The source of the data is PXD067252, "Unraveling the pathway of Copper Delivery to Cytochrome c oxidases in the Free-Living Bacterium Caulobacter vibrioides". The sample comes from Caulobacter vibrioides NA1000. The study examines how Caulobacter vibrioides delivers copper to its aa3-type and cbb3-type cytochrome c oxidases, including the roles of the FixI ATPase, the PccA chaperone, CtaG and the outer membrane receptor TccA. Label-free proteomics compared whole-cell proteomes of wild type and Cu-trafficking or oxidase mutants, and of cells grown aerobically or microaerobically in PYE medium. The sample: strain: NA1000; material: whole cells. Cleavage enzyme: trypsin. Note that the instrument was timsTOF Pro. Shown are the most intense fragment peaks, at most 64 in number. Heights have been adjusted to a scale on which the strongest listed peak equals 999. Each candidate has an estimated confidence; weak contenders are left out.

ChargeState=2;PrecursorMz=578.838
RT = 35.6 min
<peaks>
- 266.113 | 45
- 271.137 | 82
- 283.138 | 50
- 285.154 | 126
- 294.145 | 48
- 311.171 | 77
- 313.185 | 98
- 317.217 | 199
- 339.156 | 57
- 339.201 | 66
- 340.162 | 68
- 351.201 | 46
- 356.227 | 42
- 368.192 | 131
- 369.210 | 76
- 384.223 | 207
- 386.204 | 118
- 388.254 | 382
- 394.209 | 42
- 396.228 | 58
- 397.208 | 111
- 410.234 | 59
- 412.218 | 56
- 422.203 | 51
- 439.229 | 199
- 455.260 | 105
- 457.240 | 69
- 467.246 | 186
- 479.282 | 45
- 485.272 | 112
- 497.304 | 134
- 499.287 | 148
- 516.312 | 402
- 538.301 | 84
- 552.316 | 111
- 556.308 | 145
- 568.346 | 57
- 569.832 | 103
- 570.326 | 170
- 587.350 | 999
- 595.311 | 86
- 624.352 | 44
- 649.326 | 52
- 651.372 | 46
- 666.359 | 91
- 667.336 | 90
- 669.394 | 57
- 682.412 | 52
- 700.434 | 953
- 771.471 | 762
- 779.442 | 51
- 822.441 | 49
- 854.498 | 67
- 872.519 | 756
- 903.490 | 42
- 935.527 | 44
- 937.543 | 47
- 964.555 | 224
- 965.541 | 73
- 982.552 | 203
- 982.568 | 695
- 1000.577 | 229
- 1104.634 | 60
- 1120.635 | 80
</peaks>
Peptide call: GVQTALAQALGK, 0.99
Modified residues: none | Elemental formula: C50H89N15O16 | Calculated mass: 1155.6612 Da | Explained intensity: 68% | Species: Caulobacter vibrioides | Observed mass: 1155.661 Da
Identified fragments:
587.350,y6+
700.434,y7+
771.471,y8+
872.519,y9+
982.568,y10-H2O+
516.312,y5+
388.254,y4+
1000.577,y10+
384.223,int. ALAQ
317.217,y3+
439.229,b5-H2O+
570.326,b6+
499.287,y5-NH3+
368.192,b4-H2O+
285.154,b3+
386.204,b4+
552.316,b6-H2O+
569.832,precursor-H2O++
313.185,int. LAQ
457.240,b5+
822.441,b9-H2O+
935.527,b10-H2O+